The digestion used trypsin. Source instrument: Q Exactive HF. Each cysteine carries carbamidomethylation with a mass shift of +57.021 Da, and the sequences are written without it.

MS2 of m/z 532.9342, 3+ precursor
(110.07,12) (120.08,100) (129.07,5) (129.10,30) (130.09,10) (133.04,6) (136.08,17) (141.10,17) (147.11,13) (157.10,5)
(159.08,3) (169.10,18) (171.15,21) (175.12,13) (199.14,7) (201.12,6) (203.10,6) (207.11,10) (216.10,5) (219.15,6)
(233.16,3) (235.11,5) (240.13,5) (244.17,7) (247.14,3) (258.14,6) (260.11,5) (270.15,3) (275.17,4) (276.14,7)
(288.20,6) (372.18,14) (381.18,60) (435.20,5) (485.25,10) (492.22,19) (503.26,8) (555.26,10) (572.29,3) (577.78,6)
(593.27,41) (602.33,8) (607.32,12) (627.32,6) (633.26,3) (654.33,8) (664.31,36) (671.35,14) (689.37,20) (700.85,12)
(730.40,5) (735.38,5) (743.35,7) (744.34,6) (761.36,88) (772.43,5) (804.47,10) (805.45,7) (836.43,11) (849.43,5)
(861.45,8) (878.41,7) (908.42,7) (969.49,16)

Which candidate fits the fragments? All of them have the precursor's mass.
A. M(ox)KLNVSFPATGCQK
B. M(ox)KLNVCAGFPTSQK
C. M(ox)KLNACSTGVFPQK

Answer: A

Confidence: firm, 99%
What each peak is: 120.08 -> imm(F), 129.10 -> y1-H2O, 130.09 -> y1-NH3, 133.04 -> imm(C(cam)), 141.10 -> int PA-CO, 147.11 -> y1, 159.08 -> int TG, 169.10 -> int PA, 207.11 -> int SF-CO, 235.11 -> int SF, 258.14 -> y2-NH3, 270.15 -> int PAT, 275.17 -> y2, 276.14 -> b2, 372.18 -> y7-H2O^2+, 381.18 -> y7^2+, 435.20 -> y3, 485.25 -> b4-H2O, 492.22 -> y4, 503.26 -> b4, 593.27 -> y5, 602.33 -> b5, 664.31 -> y6, 671.35 -> b6-H2O, 689.37 -> b6, 743.35 -> y7-H2O, 761.36 -> y7, 772.43 -> b7-CH4SO, 836.43 -> b7, 908.42 -> y8